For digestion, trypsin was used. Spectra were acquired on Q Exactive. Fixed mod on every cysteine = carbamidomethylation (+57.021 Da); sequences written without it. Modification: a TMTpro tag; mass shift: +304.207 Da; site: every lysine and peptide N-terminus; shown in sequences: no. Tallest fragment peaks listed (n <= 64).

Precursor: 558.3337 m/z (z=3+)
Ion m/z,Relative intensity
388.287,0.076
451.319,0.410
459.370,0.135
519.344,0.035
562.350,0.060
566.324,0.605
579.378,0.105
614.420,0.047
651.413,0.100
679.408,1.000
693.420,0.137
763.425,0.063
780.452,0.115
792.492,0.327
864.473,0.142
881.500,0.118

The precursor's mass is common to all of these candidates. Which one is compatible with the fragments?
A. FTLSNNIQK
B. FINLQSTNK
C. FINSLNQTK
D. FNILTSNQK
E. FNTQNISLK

Answer: D
Per candidate, the matched b and y ions number 2 for A, 4 for B, 2 for C, 8 for D and 2 for E.

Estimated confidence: 99%
Ion assignments: 451.319 is y_1; 579.378 is y_2; 693.420 is y_3; 780.452 is y_4; 881.500 is y_5; 566.324 is b_2; 679.408 is b_3; 792.492 is b_4; 562.350 is y_2-NH3; 763.425 is y_4-NH3; 864.473 is y_5-NH3; 651.413 is a_3